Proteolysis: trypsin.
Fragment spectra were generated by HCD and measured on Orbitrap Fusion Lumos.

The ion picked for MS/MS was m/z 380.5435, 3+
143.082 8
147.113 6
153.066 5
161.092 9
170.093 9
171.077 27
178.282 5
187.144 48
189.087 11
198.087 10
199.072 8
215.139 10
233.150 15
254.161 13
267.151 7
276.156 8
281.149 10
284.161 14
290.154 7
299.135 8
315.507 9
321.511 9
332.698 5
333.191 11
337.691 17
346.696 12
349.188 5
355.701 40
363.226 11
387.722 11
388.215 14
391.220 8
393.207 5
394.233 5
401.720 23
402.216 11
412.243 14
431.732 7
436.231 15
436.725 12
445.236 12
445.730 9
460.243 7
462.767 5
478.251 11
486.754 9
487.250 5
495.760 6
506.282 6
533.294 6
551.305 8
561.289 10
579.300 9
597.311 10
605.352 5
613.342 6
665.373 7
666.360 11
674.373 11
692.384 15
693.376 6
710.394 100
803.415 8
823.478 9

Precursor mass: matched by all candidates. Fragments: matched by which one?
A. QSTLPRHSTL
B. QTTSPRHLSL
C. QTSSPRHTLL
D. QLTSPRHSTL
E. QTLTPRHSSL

QSTLPRHSTL, choice A.

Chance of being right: 0.99
Ion assignments:
| m/z | ion |
|---|---|
| 233.150 | y_2 |
| 613.342 | y_5 |
| 710.394 | y_6 |
| 355.701 | y_6^2 |
| 823.478 | y_7 |
| 412.243 | y_7^2 |
| 462.767 | y_8^2 |
| 506.282 | y_9^2 |
| 215.139 | y_2-H2O |
| 692.384 | y_6-H2O |
| 346.696 | y_6-H2O^2 |
| 198.087 | b_2-H2O |
| 199.072 | b_2-NH3 |
| 299.135 | b_3-H2O |
| 665.373 | b_6-H2O |
| 666.360 | b_6-NH3 |
| 333.191 | b_6-H2O^2 |
| 803.415 | b_7-NH3 |
| 401.720 | b_7-H2O^2 |
| 402.216 | b_7-NH3^2 |
| 445.236 | b_8-H2O^2 |
| 445.730 | b_8-NH3^2 |
| 495.760 | b_9-H2O^2 |
| 161.092 | int ST-CO |
| 171.077 | int ST-H2O |
| 189.087 | int ST |
| 254.161 | int PR |
| 391.220 | int PRH |
| 478.251 | int PRHS |
| 579.300 | int PRHST |